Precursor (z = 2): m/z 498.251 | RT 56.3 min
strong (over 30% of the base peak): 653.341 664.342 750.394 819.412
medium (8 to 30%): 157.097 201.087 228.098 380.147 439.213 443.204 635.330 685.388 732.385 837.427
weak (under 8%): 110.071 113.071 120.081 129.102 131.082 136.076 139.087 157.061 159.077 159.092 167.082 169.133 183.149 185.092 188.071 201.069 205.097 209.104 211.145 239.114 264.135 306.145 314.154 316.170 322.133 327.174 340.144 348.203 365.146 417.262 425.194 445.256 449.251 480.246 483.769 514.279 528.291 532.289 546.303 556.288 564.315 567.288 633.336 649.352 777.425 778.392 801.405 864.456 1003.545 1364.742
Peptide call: ASSPPLHTW
Match probability: 99%
Formula: C46H66N12O13; Explained intensity: 62%; Backbone bonds with an ion: 7 of 8; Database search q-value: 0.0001; Source protein: High affinity immunoglobulin epsilon receptor subunit beta (MS4A2, Q01362); Position in protein: 42-50; Organism: Homo sapiens; Residues the ladder does not order: A1-S2
Matched peaks:
H immonium: 110.071
a(2): 131.082
int(SP-CO): 157.097
b(2): 159.077
W immonium: 159.092
int(SP-H2O): 167.082
int(PL-CO): 183.149
int(SP): 185.092
y(1): 205.097
int(PL): 211.145
b(3)-H2O: 228.098
int(HT): 239.114
y(2): 306.145
y(5)^2+: 327.174
int(PLH): 348.203
y(3)-H2O: 425.194
y(3): 443.204
int(PPLH): 445.256
int(PLHT): 449.251
int(PPLHT): 546.303
y(4): 556.288
y(5)-H2O: 635.330
y(5): 653.341
y(6)-H2O: 732.385
y(6): 750.394
y(7)-H2O: 819.412
y(7): 837.427
Further peaks fit a co-eluting peptide: HAMVPLEEA, 2+, precursor 498.74. Ions: b(2) 209.104, b(3) 340.144, b(4) 439.213, b(6) 649.352, b(7) 778.392

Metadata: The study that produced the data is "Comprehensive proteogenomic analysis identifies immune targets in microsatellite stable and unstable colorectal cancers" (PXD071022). This sample is of Homo sapiens origin. Sample details: material: primary tumor tissue (colon); clinical group: colorectal adenocarcinoma; extract: HLA class I peptides (W6/32 immunoprecipitation). Undigested sample; no protease applied. The spectra were recorded on Orbitrap Ascend.